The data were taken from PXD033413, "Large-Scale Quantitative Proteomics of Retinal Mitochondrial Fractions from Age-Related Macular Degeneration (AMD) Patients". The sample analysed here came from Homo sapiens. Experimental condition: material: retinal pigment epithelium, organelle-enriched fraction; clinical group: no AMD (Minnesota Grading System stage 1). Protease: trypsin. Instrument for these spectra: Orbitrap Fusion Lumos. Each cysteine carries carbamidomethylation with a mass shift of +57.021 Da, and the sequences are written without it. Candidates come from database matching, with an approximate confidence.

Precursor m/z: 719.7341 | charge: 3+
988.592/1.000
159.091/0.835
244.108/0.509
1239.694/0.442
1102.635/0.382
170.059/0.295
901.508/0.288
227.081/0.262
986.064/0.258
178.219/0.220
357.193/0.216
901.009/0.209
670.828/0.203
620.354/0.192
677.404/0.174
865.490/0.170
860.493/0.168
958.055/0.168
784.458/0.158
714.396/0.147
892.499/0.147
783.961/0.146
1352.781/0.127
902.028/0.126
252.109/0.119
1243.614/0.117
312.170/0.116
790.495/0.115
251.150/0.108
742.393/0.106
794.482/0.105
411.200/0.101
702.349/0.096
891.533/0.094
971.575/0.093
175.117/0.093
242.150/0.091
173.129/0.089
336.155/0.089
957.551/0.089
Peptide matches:
  WGLAYTLLHNPTLQVFRK (0.99)
Chemical formula: C103H157N27O24 | Monoisotopic mass: 2156.1895 Da | Backbone bonds with an ion: 12 of 17 | Protein's organism: Homo sapiens | Measured neutral mass: 2156.180 Da
Peak assignments: 677.404 [y5]; 790.495 [y6]; 891.533 [y7]; 988.592 [y8]; 1102.635 [y9]; 1239.694 [y10]; 620.354 [y10 2+]; 1352.781 [y11]; 783.961 [y13 2+]; 865.490 [y14 2+]; 901.009 [y15 2+]; 957.551 [y16 2+]; 986.064 [y17 2+]; 244.108 [b2]; 357.193 [b3]; 971.575 [y8-NH3]; 892.499 [y15-NH3 2+]; 242.150 [LQ internal]; 251.150 [LH internal]; 252.109 [HN internal]; 336.155 [AYT internal]; 159.091 [immonium W]; 784.458 [y13 2+ isotope]; 901.508 [y15 2+ isotope]; 958.055 [y16 2+ isotope]